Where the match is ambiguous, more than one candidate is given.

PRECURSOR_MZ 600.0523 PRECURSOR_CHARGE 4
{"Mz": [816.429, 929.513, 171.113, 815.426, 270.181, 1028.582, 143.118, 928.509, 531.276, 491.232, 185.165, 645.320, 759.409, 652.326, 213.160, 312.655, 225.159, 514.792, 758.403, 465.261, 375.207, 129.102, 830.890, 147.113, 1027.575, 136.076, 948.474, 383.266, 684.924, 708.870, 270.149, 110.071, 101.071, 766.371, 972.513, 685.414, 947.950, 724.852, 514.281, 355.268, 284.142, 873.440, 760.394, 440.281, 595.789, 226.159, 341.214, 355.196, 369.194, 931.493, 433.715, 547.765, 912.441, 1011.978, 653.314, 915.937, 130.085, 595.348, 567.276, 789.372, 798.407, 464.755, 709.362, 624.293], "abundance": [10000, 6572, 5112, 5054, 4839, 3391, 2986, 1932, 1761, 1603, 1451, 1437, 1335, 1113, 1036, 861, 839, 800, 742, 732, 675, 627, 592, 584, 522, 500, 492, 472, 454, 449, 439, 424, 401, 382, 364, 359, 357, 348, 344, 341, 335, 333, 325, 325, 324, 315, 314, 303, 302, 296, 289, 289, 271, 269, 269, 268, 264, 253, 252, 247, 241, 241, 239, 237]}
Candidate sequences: {"C[Propionamide]RVHGLEDIPFREEAAQPMK": "very low"}
Peak annotations: 147.113 (y1), 375.207 (y3), 645.320 (y6), 652.326 (y11++), 708.870 (y12++), 766.371 (y13++), 830.890 (y14++), 915.937 (y16++), 567.276 (b4), 284.142 (b4++), 624.293 (b5), 312.655 (b5++), 369.194 (b6++), 433.715 (b7++), 491.232 (b8++), 547.765 (b9++), 912.441 (b15++), 947.950 (b16++), 1011.978 (b17++), 129.102 (y1-H2O), 130.085 (y1-NH3), 595.789 (parent-NH3++++), 101.071 (imm. Q), 110.071 (imm. H)

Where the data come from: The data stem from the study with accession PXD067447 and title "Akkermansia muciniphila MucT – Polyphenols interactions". Organism(s): Akkermansia muciniphila ATCC BAA-835. Sample conditions: strain: MucT (ATCC BAA-835); material: cells; medium: basal medium; treatment: vehicle control; time: 12 h. Protease: trypsin. Spectra were recorded on Orbitrap Exploris 480 using HCD fragmentation.